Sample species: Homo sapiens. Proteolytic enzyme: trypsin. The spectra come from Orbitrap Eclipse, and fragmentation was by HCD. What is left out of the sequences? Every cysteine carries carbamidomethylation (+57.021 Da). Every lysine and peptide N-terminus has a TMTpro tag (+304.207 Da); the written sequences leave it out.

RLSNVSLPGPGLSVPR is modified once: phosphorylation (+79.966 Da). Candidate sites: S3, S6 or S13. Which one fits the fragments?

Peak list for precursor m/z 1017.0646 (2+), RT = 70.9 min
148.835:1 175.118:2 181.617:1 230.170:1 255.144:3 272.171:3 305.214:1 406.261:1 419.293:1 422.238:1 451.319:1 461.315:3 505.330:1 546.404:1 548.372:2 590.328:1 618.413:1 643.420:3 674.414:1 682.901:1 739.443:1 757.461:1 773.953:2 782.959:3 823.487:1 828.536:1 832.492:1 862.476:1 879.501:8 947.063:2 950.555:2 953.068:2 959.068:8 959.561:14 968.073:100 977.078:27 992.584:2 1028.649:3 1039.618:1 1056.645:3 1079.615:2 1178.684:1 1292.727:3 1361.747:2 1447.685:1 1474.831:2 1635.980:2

The ions y11 at 1079.615, y12 at 1178.684 and y13 at 1292.727 fit S3 and not S6. y9 at 879.501, y11 at 1079.615 and y13 at 1292.727 will fit S3 but will not fit S13. The modification is on S3: RLS(+79.97)NVSLPGPGLSVPR.

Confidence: 99%
Peak assignments:
175.118: y1
255.144: y2-NH3
272.171: y2
305.214: tag ion
422.238: int PGPGL
461.315: b1
546.404: a2
643.420: b3-H3PO4
682.901: b11-H3PO4 2+
739.443: b12-H3PO4 2+
757.461: b4-H3PO4
782.959: b13-H3PO4 2+
832.492: b14-H3PO4 2+
862.476: y9-NH3
879.501: y9
968.073: prec-H3PO4 2+
992.584: y10
1056.645: b7-H3PO4
1079.615: y11
1178.684: y12
1292.727: y13
1361.747: y14-H3PO4
1474.831: y15-H3PO4